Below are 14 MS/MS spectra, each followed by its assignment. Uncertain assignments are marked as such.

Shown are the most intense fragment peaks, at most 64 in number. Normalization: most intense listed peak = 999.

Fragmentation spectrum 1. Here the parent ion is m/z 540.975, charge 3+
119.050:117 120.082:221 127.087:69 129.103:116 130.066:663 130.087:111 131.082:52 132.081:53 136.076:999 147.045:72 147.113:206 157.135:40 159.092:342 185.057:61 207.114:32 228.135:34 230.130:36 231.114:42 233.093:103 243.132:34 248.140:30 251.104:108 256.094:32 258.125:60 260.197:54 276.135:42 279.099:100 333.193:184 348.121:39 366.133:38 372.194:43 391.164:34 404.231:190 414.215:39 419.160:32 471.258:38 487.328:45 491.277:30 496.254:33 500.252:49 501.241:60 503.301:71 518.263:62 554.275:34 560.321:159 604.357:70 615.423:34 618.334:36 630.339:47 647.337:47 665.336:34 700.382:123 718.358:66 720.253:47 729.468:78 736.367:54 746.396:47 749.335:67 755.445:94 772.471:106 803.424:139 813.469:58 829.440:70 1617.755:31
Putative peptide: QFIEFALNK[Carbamyl]QVLK
Estimated confidence: low
Runners-up: QFIEFAINK[Carbamyl]QVLK (very low)
I/L variants: identical fragment masses.
Explained peaks for the first candidate: 120.082 (imm. F); 147.113 (y1); 129.103 (y1-18); 130.087 (y1-17); 772.471 (y6); 755.445 (y6-17); 718.358 (b6-18); 518.263 (b4); 501.241 (b4-17); 258.125 (b2-18); 736.367 (b6); 260.197 (y2); 500.252 (b4-18); 487.328 (y4); 372.194 (b3-17); 276.135 (b2); 665.336 (b5); 248.140 (a2)

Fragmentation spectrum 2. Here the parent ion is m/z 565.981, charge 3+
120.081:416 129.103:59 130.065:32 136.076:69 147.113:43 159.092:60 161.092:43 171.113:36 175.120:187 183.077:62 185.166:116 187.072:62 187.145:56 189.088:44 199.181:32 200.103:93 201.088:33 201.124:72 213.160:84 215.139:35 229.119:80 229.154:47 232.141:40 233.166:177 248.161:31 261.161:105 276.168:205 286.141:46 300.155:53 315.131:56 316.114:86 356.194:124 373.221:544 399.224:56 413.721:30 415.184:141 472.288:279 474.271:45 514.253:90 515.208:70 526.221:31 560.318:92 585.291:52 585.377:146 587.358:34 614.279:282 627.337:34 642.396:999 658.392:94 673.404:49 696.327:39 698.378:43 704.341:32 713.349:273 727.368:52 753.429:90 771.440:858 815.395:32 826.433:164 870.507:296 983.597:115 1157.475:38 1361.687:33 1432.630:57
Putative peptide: AQDAEVVLVEGLVPTR
Estimated confidence: high
Runners-up: nothing close
Monoisotopic mass: 1694.9203 Da
Explained peaks: 642.396 (y6); 771.440 (y7); 373.221 (y3); 870.507 (y8); 614.279 (b6); 472.288 (y4); 713.349 (b7); 276.168 (y2); 175.120 (y1); 826.433 (b8); 585.377 (y5); 415.184 (internal DAEV); 356.194 (y3-17); 185.166 (internal VL-28); 983.597 (y9); 200.103 (b2); 753.429 (y7-18); 316.114 (internal DAE); 213.160 (internal VL); 229.119 (internal EV); 201.124 (internal EV-28); 515.208 (b5); 187.072 (internal DA); 183.077 (b2-17); 315.131 (b3); 399.224 (internal AEVV); 300.155 (internal AEV); 286.141 (internal VEG); 696.327 (b7-17); 171.113 (internal GL); 201.088 (internal AE)

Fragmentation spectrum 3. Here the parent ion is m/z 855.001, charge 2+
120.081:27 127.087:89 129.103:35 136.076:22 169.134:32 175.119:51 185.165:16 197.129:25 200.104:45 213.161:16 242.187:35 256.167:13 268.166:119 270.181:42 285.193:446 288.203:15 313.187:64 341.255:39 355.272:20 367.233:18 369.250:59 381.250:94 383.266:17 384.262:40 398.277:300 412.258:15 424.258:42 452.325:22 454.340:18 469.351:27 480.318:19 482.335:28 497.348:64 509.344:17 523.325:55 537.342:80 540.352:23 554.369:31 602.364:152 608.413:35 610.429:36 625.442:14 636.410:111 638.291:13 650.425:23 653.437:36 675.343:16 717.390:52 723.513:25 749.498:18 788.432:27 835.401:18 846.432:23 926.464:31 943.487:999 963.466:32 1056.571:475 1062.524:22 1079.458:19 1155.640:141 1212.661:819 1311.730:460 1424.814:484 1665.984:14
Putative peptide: IK[Carbamyl]LVGVIPEDQSVLR
Estimated confidence: fairly high
Runners-up: nothing close
Monoisotopic mass: 1707.9883 Da
Explained peaks: 943.487 (y8); 1212.661 (y11); 1424.814 (y13); 1056.571 (y9); 1311.730 (y12); 285.193 (b2); 398.277 (b3); 602.364 (y5); 1155.640 (y10); 268.166 (b2-17); 636.410 (b6-17); 381.250 (b3-17); 537.342 (b5-17); 497.348 (b4); 369.250 (internal LVGV); 717.390 (y6); 175.119 (y1); 270.181 (internal LVG); 384.262 (internal K[Carbamyl]LV); 653.437 (b6); 926.464 (y8-17); 554.369 (b5); 469.351 (a4); 846.432 (y7); 480.318 (b4-17); 367.233 (internal GVIP); 749.498 (b7-17); 185.165 (internal LV-28); 213.161 (internal LV); 288.203 (y2); 625.442 (a6); 256.167 (internal VGV)

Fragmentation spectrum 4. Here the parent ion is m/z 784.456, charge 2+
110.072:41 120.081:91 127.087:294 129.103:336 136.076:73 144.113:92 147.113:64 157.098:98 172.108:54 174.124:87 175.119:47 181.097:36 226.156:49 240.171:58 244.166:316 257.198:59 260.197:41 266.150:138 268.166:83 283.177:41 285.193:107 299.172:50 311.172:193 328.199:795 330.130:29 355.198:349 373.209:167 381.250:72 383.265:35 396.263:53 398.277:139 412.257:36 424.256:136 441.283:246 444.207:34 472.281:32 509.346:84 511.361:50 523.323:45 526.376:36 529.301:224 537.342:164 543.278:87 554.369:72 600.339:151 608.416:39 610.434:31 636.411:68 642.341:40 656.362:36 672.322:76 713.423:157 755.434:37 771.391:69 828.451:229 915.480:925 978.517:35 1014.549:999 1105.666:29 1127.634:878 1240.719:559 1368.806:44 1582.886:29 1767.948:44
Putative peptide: GVK[Carbamyl]LLVSDLAGVEPK
Estimated confidence: fairly high
Runners-up: nothing close
Monoisotopic mass: 1566.8981 Da
Explained peaks: 1014.549 (y10); 915.480 (y9); 1127.634 (y11); 328.199 (b3); 1240.719 (y12); 355.198 (y3-18); 129.103 (a2); 244.166 (y2); 441.283 (b4); 828.451 (y8); 529.301 (y5); 311.172 (b3-17); 373.209 (y3); 537.342 (b5-17); 713.423 (y7); 600.339 (y6); 398.277 (internal K[Carbamyl]LL); 424.256 (b4-17); 285.193 (internal K[Carbamyl]L); 157.098 (b2); 554.369 (b5); 636.411 (b6-17); 147.113 (y1); 257.198 (internal K[Carbamyl]L-28); 226.156 (y2-18); 526.376 (a5); 472.281 (y4)

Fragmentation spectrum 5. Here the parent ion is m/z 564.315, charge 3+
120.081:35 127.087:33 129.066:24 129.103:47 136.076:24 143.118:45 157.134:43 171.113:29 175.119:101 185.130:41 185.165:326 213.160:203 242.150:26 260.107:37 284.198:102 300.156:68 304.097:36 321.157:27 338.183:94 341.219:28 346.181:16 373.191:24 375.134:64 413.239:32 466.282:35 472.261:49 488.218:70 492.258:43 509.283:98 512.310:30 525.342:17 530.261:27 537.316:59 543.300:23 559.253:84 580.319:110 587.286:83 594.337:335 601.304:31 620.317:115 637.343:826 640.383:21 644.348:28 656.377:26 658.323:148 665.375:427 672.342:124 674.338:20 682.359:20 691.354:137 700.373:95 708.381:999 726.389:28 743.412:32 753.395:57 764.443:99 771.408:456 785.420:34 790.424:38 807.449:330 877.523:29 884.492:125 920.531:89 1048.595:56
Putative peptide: VLALDMGALVAGAK[Carbamyl]YR
Estimated confidence: fairly high
Runners-up: nothing close
Monoisotopic mass: 1689.9236 Da
Explained peaks: 708.381 (y6); 637.343 (y5); 771.408 (b8); 807.449 (y7); 185.165 (a2); 213.160 (b2); 691.354 (y6-17); 884.492 (b9); 620.317 (y5-17); 580.319 (y4); 284.198 (b3); 175.119 (y1); 509.283 (y3); 700.373 (b7); 338.183 (y2); 920.531 (y8); 300.156 (internal ALD); 375.134 (internal DMGA); 753.395 (b8-18); 1048.595 (y10); 143.118 (internal VA-28); 157.134 (internal LA-28); 492.258 (y3-17); 185.130 (internal LA); 790.424 (y7-17); 260.107 (internal MGA); 304.097 (internal DMG); 743.412 (a8); 413.239 (internal LALD); 512.310 (b5); 171.113 (internal VA); 341.219 (internal GALV); 321.157 (y2-17); 242.150 (internal GAL); 136.076 (imm. Y); 373.191 (internal MGAL); 129.066 (internal GA); 682.359 (b7-18); 346.181 (y6-17^2+)

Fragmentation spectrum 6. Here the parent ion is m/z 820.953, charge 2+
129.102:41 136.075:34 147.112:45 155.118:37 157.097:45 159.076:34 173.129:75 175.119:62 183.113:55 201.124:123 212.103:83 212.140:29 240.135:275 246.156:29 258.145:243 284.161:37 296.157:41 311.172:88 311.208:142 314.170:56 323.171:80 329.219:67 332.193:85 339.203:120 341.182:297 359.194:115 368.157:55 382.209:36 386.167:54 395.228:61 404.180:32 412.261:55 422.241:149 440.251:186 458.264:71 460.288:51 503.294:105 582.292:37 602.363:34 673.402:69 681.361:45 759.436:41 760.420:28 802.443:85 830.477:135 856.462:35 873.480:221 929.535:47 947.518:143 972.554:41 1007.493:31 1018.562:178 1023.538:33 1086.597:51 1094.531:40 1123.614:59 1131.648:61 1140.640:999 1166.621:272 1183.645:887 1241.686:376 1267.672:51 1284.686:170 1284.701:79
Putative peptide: VGTVTPNVAEAVK[Carbamyl]NAK
Estimated confidence: fairly high
Runners-up: nothing close
Monoisotopic mass: 1639.8893 Da
Explained peaks: 1183.645 (y11); 240.135 (b3-18); 1166.621 (y11-17); 258.145 (b3); 873.480 (y8); 440.251 (b5-18); 1284.686 (y12); 201.124 (y2-17); 339.203 (b4-18); 359.194 (internal GTVT); 503.294 (y4); 311.172 (internal PNV); 332.193 (y3); 802.443 (y7); 212.103 (internal PN); 458.264 (b5); 673.402 (y6); 1267.672 (y12-17); 1086.597 (y10); 147.112 (y1); 157.097 (b2); 972.554 (y9); 129.102 (a2); 582.292 (internal PNVAEA); 382.209 (internal PNVA); 159.076 (internal GT); 602.363 (y5)

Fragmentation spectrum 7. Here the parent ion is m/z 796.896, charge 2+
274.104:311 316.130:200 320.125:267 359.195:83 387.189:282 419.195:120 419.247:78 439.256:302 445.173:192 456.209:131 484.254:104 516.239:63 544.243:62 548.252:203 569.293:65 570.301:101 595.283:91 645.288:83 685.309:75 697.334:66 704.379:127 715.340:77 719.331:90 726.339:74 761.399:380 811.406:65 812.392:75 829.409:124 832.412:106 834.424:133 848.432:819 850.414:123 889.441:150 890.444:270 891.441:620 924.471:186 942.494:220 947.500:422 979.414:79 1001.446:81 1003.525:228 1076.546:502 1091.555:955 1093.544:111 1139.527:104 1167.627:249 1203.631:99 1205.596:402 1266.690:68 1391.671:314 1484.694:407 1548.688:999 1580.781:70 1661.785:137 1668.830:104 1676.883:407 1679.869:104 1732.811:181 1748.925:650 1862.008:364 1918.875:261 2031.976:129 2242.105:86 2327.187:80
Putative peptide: TVWEEVSGGLDIMR via the M+1 peak
Estimated confidence: high
Runners-up: nothing close
Monoisotopic mass: 1590.7712 Da
Explained peaks: 848.432 (y8); 1076.546 (y10); 947.500 (y9); 1205.596 (y11); 761.399 (y7); 1391.671 (y12); 445.173 (internal WEE); 704.379 (y6); 645.288 (b5); 419.247 (y3); 726.339 (b6-18); 544.243 (internal VWEE)

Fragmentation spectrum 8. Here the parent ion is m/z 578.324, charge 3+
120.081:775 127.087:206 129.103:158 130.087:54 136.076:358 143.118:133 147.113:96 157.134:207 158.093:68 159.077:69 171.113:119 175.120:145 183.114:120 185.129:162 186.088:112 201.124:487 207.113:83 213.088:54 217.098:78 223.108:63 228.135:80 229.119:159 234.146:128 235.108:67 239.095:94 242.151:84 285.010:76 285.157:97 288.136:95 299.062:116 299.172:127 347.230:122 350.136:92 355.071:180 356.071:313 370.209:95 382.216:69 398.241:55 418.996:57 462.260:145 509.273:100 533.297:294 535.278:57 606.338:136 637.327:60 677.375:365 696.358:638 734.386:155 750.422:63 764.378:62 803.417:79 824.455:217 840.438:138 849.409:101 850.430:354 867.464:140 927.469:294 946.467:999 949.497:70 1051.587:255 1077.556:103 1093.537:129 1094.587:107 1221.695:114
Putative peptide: LANAVGIGAVK[Carbamyl]YADLSK
Estimated confidence: fairly high
Runners-up: nothing close
Monoisotopic mass: 1731.9519 Da
Explained peaks: 696.358 (y6); 136.076 (imm. Y); 850.430 (y7-17); 533.297 (y5); 157.134 (a2); 185.129 (b2); 129.103 (y1-18); 462.260 (y4); 867.464 (y7); 234.146 (y2); 299.172 (b3); 347.230 (y3); 1094.587 (y10); 1077.556 (y10-17); 509.273 (b6-17); 285.157 (internal NAV); 147.113 (y1); 370.209 (b4); 350.136 (internal YAD); 242.151 (internal IGA); 228.135 (internal AVG); 949.497 (y8-17); 750.422 (b15^2+); 130.087 (y1-17)

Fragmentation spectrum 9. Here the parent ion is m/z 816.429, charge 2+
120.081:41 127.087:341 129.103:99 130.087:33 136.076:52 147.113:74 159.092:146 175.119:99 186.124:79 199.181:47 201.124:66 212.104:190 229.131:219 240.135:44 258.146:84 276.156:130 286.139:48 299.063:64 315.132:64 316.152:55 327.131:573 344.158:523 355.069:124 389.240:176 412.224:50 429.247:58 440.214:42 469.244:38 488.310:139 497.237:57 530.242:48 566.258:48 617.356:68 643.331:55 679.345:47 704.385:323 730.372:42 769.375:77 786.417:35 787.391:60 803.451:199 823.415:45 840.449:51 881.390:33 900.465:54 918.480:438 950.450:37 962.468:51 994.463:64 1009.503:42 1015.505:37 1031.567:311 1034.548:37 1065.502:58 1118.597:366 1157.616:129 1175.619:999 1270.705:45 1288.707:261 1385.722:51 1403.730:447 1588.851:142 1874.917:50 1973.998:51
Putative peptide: GK[Carbamyl]DLGSLDVSEVIEK
Estimated confidence: fairly high
Runners-up: nothing close
Monoisotopic mass: 1630.8414 Da
Explained peaks: 1175.619 (y11); 327.131 (b3-17); 344.158 (b3); 1403.730 (y13); 918.480 (y8); 1118.597 (y10); 704.385 (y6); 1031.567 (y9); 1288.707 (y12); 229.131 (b2); 803.451 (y7); 212.104 (b2-17); 389.240 (y3); 488.310 (y4); 276.156 (y2); 1157.616 (y11-18); 129.103 (y1-18); 258.146 (y2-18); 147.113 (y1); 617.356 (y5); 201.124 (internal SL); 497.237 (b5-17); 316.152 (internal SLD); 900.465 (y8-18); 1385.722 (y13-18); 286.139 (internal DLG); 440.214 (b4-17); 1015.505 (b10); 130.087 (y1-17)

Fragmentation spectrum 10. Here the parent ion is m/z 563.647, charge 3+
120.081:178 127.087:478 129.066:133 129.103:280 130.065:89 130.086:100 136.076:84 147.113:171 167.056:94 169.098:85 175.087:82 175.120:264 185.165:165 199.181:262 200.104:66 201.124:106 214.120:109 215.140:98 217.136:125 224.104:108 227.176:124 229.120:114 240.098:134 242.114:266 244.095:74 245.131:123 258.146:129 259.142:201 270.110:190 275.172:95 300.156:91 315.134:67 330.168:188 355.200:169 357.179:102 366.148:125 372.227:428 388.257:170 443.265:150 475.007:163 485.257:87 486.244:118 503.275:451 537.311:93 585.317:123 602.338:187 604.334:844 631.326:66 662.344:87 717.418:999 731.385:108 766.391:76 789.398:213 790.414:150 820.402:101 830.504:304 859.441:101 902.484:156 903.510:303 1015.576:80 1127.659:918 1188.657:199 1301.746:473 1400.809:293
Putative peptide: [Carbamyl]-SKLMVEQILTDLQK
Estimated confidence: low
Runners-up: SK[Carbamyl]LMVEQILTDLQK (low)
Positional isomers that this scan does not fully resolve.
Explained peaks for the first candidate: 717.418 (y6); 604.334 (y5); 372.227 (b3); 830.504 (y7); 129.103 (y1-18); 242.114 (b2-17); 259.142 (b2); 330.168 (internal LTD); 602.338 (b5); 147.113 (y1); 388.257 (y3); 355.200 (b3-17); 258.146 (y2-17); 585.317 (b5-17); 486.244 (b4-17); 731.385 (b6); 357.179 (internal VEQ); 859.441 (b7); 130.086 (y1-17); 275.172 (y2); 485.257 (b4-18)

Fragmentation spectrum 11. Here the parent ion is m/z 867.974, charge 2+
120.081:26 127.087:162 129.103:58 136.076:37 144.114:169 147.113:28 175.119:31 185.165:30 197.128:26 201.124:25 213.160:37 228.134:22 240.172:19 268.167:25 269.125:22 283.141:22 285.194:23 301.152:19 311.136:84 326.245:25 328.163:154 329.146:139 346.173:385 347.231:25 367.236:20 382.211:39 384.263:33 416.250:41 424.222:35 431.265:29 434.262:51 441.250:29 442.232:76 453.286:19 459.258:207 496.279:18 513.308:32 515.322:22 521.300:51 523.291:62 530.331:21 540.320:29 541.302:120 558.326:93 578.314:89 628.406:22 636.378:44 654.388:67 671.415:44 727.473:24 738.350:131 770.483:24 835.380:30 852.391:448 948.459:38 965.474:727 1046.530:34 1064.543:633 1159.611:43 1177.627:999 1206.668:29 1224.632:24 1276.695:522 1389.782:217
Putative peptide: SSK[Carbamyl]LVLVLNC[Carbamidomethyl]GSSSLK
Estimated confidence: fairly high
Runners-up: nothing close
Monoisotopic mass: 1733.9346 Da
Explained peaks: 1177.627 (y11); 965.474 (y9); 1064.543 (y10); 1276.695 (y12); 852.391 (y8); 346.173 (b3); 1389.782 (y13); 459.258 (b4); 328.163 (b3-18); 329.146 (b3-17); 738.350 (y7); 541.302 (b5-17); 558.326 (b5); 578.314 (y6); 442.232 (b4-17); 654.388 (b6-17); 129.103 (y1-18); 434.262 (y4); 521.300 (y5); 671.415 (b6); 1159.611 (y11-18); 416.250 (y4-18); 213.160 (internal LV); 1046.530 (y10-18); 384.263 (internal K[Carbamyl]LV); 185.165 (internal LV-28); 431.265 (a4); 540.320 (b5-18); 441.250 (b4-18); 147.113 (y1); 326.245 (internal LVL); 201.124 (internal SL); 347.231 (y3); 770.483 (b7); 285.194 (internal K[Carbamyl]L); 228.134 (internal LN); 530.331 (a5)

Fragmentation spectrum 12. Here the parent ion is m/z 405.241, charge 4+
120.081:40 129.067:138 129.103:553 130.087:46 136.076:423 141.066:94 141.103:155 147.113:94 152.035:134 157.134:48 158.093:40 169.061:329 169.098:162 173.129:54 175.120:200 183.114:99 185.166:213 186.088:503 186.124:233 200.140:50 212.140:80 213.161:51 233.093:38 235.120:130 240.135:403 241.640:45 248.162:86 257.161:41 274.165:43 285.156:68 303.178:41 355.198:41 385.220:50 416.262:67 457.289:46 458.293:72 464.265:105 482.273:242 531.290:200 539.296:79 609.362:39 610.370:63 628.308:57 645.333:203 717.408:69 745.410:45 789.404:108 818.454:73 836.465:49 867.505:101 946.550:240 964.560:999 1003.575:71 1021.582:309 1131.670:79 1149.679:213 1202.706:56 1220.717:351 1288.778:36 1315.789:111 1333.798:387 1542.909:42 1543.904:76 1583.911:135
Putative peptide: GQVLAK[Carbamidomethyl]PGSIKPHTK
Estimated confidence: medium
Runners-up: nothing close
Explained peaks: 964.560 (y9); 129.103 (y1-18); 186.088 (b2); 1333.798 (y12); 1220.717 (y11); 169.061 (b2-17); 482.273 (y4); 946.550 (y9-18); 185.166 (internal VL-28); 1149.679 (y10); 235.120 (internal PH); 1315.789 (y12-18); 464.265 (y4-18); 867.505 (y8); 147.113 (y1); 248.162 (y2); 1131.670 (y10-18); 1543.904 (y14-17); 285.156 (b3); 610.370 (y5); 1202.706 (y11-18); 213.161 (internal VL); 385.220 (y3); 130.087 (y1-17); 241.640 (y4^2+); 1542.909 (y14-18); 257.161 (a3); 355.198 (internal PGSI); 158.093 (a2)

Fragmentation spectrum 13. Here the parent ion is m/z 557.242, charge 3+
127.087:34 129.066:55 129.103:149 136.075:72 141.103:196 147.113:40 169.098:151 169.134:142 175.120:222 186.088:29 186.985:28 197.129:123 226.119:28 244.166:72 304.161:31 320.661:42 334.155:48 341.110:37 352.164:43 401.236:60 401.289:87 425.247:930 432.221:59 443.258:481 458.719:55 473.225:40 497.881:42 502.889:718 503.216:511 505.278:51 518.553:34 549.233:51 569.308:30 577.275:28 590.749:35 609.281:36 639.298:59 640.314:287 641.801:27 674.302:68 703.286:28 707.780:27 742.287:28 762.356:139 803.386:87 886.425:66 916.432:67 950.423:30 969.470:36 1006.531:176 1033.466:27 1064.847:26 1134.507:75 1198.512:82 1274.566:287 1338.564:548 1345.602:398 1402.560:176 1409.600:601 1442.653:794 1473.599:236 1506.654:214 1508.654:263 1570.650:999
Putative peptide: VPAGM[Oxidation]TMM[Dioxidation]YHAQER
Estimated confidence: low
Runners-up: VPAGM[Oxidation]TM[Dioxidation]MYHAQER (very low); VPAGMTM[Dioxidation]M[Oxidation]YHAQER (very low)
Positional isomers that this scan does not fully resolve.
Explained peaks for the first candidate: 1570.650 (y13); 1409.600 (y12-64); 1338.564 (y11-64); 640.314 (y5); 1473.599 (y12); 175.120 (y1); 1506.654 (y13-64); 1402.560 (y11); 169.134 (a2); 197.129 (b2); 803.386 (y6); 1198.512 (y9); 136.075 (imm. Y); 432.221 (y3); 549.233 (y8^2+); 320.661 (y5^2+); 590.749 (y9-18^2+); 304.161 (y2); 226.119 (internal PAG)

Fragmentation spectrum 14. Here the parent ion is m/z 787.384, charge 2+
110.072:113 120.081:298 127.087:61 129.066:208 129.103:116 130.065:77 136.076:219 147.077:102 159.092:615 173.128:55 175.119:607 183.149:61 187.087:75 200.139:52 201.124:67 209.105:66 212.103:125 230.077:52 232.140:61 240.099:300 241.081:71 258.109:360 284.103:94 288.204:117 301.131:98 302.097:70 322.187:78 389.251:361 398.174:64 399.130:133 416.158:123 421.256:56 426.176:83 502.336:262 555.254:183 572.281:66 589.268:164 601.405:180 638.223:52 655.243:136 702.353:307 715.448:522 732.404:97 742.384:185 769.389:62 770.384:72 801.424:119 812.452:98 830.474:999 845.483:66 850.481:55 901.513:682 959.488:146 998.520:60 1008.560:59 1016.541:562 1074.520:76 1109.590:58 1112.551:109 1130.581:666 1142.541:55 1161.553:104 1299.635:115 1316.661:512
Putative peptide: EQWNDAN[Deamidated]NVLTIR
Estimated confidence: low
Runners-up: EQWNDAN[Deamidated]NVLTLR (low)
I/L variants: identical fragment masses.
Explained peaks for the first candidate: 830.474 (y7); 901.513 (y8); 1130.581 (y10); 159.092 (imm. W); 175.119 (y1); 1016.541 (y9); 715.448 (y6); 1316.661 (y11); 389.251 (y3); 258.109 (b2); 240.099 (b2-18); 502.336 (y4); 601.405 (y5); 655.243 (b5-18); 416.158 (internal WND); 288.204 (y2); 1299.635 (y11-17); 301.131 (internal WN); 426.176 (b3-18); 241.081 (b2-17); 302.097 (internal DAN[Deamidated]); 998.520 (y9-18); 230.077 (internal ND)

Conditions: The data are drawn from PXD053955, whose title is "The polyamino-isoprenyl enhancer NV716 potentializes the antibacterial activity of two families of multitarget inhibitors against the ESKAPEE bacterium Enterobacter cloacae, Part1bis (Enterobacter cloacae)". The biological source of the sample is Enterobacter cloacae. The protease here was trypsin. Instrument of acquisition: Q Exactive Plus. Multiply charged fragments may be listed at their singly charged m/z, since the data were charge-deconvoluted.